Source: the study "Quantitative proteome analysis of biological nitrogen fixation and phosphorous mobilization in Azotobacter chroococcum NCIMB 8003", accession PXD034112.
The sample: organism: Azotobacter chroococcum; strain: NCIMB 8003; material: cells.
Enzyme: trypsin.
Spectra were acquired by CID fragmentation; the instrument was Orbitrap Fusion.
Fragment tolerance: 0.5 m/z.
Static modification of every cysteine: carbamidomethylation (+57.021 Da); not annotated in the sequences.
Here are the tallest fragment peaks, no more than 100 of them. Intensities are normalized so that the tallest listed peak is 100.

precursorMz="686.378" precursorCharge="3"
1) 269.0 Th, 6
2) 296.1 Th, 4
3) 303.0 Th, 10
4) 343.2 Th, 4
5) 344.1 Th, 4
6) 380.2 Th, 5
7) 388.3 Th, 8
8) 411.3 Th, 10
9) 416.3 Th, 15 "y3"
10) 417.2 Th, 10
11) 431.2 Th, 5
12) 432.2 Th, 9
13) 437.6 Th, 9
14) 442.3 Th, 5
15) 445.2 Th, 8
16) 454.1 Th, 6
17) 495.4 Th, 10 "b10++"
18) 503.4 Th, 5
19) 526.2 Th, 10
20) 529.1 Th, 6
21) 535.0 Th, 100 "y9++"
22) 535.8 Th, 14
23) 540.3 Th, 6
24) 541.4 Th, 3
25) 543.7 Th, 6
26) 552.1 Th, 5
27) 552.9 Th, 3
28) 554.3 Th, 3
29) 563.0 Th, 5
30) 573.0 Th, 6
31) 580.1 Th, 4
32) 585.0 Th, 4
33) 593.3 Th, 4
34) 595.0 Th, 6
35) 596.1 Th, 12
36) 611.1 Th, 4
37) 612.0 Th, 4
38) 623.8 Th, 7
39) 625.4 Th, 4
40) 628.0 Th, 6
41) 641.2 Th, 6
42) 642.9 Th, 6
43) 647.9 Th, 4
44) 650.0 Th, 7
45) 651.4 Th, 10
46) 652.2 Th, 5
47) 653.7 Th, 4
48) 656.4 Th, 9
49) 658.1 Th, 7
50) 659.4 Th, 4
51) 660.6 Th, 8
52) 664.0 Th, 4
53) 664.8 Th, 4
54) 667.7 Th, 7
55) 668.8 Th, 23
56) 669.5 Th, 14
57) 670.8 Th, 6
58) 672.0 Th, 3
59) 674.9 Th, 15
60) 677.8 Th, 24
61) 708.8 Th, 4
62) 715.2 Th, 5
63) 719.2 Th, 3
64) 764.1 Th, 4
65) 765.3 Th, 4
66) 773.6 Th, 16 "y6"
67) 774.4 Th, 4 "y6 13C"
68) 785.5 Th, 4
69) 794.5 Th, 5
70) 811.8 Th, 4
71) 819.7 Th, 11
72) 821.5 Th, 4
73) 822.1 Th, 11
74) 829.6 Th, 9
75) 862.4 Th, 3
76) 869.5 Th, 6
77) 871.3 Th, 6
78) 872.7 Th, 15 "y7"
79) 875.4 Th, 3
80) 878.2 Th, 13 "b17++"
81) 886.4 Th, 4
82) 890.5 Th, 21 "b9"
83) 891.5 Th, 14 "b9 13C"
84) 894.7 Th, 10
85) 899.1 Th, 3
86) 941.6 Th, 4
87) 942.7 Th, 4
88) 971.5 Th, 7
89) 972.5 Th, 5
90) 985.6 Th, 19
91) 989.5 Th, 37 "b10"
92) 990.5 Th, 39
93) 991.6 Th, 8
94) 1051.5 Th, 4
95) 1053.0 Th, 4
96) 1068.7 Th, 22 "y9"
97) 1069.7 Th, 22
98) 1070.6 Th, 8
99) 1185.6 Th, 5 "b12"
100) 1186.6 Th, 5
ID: FGLEGGESLVPVVDEIIQR
Match confidence: 0.99
PTMs: none | Theoretical neutral mass: 2056.0841 Da | Explained intensity: 30% | Bonds covered: 6 of 18 | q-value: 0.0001 | Neutral mass: 2056.112 Da